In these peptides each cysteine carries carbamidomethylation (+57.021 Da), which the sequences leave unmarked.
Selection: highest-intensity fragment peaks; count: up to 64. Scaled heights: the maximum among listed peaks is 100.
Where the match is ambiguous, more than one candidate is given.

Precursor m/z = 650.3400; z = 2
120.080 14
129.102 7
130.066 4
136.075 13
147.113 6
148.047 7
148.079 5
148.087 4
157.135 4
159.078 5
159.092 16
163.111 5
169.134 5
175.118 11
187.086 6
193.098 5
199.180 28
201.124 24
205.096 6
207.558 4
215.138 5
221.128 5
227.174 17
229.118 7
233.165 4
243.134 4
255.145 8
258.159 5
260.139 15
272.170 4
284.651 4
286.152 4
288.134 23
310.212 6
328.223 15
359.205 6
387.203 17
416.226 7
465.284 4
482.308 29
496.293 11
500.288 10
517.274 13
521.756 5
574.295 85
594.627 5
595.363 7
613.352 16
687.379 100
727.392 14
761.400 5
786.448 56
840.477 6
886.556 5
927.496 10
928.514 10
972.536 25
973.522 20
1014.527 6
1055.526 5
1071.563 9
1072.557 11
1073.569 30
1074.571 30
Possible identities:
* DLGSSLNMPPLR - very likely, 95%
Mods: none; Molecular formula: C55H94N16O18S; Calculated mass: 1298.6653 Da; Error: +0.1 ppm; Matched intensity: 15%; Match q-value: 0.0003; Source protein: Ubiquitin carboxyl-terminal hydrolase 9X (USP9X, Q93008); Order not fixed by the main ion series: D1-L2, G3-S5, P9-L11
Fragment assignments: [(175.118, "y1"), (201.124, "a2"), (229.118, "b2"), (465.284, "y4-NH3"), (482.308, "y4"), (613.352, "y5"), (727.392, "y6"), (840.477, "y7"), (1071.563, "y10"), (1072.557, "y10 13C")]

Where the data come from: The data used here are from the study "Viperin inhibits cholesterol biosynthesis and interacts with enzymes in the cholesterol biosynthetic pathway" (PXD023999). The sample comes from Homo sapiens. Recorded for this sample: strain: HEK293T; material: cells; genotype: 3x-FLAG empty vector; treatment: anti-FLAG pull-down; extract: anti-FLAG immunoprecipitation. Proteolysis was carried out with trypsin. Fragment spectra were generated by HCD and measured on Orbitrap Fusion.